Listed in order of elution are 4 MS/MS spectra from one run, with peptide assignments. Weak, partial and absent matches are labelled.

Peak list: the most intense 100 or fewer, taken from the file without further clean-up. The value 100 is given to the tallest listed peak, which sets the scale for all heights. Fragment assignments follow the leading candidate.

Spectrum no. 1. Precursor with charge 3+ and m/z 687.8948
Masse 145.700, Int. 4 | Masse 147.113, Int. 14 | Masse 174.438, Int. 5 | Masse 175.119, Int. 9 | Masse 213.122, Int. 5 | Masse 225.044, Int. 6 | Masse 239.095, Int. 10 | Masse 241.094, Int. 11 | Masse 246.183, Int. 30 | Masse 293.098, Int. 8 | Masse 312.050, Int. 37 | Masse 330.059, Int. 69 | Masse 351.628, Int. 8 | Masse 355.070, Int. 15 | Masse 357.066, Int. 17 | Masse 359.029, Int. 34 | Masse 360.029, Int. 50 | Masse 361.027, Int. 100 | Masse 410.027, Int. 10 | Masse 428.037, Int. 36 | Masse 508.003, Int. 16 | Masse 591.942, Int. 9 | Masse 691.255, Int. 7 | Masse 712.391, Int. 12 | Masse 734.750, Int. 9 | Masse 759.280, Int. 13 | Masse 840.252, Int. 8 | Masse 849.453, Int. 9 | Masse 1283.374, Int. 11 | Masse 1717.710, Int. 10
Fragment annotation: no ion series assigned
Assignment: no reliable match

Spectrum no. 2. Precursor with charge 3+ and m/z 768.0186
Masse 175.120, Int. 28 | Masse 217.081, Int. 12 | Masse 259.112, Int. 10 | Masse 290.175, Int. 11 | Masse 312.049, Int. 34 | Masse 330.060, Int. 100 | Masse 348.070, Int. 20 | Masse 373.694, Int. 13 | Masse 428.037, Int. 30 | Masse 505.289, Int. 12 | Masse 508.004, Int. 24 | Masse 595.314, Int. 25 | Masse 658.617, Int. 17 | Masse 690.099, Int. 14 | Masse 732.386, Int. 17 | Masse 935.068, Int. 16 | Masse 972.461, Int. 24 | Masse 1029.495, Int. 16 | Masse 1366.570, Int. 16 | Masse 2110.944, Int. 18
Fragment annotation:
175.120	y1+ +R
595.314	y5+
732.386	y6+ +H
972.461	y17++
1029.495	y19++ +GG
1366.570	b13+
217.081	a2+
Assignment: DEGGPGHRPQYGDGFHSAYVR
Conf.: 90%
Backbone bonds with an ion: 6 of 20
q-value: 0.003

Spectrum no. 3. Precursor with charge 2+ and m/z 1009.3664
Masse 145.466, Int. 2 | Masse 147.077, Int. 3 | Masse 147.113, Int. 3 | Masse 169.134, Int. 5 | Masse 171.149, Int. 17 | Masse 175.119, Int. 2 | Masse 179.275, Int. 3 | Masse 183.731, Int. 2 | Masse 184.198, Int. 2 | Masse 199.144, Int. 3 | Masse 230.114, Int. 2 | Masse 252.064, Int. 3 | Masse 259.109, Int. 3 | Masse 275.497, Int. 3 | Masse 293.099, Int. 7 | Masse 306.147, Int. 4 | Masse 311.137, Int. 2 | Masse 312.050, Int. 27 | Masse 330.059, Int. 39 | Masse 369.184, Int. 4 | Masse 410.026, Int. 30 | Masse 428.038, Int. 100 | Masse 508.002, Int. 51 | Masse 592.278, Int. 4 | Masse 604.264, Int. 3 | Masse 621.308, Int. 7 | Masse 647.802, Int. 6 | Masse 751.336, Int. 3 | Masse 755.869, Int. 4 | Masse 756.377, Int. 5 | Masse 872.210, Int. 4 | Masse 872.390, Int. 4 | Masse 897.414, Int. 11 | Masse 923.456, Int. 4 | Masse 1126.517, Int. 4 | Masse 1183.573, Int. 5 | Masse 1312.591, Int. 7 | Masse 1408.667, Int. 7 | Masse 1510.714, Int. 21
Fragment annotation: no ion series assigned
Assignment: none found

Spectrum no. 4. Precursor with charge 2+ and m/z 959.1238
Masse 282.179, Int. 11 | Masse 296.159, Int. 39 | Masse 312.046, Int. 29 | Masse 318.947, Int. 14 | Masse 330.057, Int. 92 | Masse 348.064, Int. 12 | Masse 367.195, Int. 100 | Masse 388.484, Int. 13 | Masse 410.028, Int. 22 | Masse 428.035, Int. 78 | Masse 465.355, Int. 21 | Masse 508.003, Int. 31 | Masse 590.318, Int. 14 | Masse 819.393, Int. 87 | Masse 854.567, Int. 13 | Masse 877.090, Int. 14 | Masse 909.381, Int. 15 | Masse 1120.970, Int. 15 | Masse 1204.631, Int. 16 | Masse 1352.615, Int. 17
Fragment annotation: no ion series assigned
Assignment: none found

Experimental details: Runs appear to be phosphoproteomic analyses (HAMMOC phosphopeptide enrichment) of Klebsiella pneumoniae and a magA-related sample. The sample was digested using trypsin.